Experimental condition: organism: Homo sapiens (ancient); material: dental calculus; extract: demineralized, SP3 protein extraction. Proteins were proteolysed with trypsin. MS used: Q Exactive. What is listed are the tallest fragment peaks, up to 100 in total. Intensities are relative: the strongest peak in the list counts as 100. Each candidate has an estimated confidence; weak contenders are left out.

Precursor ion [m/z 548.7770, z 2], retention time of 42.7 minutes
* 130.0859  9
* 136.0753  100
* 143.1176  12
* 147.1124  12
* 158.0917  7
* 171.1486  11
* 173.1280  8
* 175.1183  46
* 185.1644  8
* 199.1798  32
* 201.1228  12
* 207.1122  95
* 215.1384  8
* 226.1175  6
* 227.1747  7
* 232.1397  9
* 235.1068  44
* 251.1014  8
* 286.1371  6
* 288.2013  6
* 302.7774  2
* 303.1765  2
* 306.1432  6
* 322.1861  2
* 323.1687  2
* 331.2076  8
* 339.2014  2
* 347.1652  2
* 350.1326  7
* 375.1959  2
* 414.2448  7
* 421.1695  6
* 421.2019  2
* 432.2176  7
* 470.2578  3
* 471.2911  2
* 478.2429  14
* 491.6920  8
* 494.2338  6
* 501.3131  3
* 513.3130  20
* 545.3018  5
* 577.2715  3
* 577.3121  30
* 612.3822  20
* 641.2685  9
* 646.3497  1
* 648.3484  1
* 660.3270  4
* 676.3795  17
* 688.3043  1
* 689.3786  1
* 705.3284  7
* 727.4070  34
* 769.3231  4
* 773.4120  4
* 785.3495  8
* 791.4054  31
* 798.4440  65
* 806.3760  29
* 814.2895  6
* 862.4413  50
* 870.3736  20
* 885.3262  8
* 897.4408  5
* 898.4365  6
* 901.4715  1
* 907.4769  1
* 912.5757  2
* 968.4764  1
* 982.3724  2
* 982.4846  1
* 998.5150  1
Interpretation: AYADVVM(+15.99)VGR
ID confidence: 99%
Runners-up: none in contention
Modifications: oxidation on M7
Chemical formula: C47H77N13O15S
Calculated mass: 1095.5383 Da
Matched intensity: 66%
Bond coverage: 8 of 9
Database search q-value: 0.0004
Order taken from the database: A1-Y2
Marked peaks:
Imm-Y	136.0753
y_1-NH3	158.0917
y_1	175.1183
a_2	207.1122
y_2	232.1397
b_2	235.1068
int. ADV	286.1371
b_3	306.1432
y_3	331.2076
int. YAD	350.1326
y_4-CH4SO	414.2448
b_4	421.1695
y_4	478.2429
y_5-CH4SO	513.3130
y_5	577.3121
y_6-CH4SO	612.3822
y_6	676.3795
y_7-CH4SO	727.4070
y_7	791.4054
y_8-CH4SO	798.4440
y_8	862.4413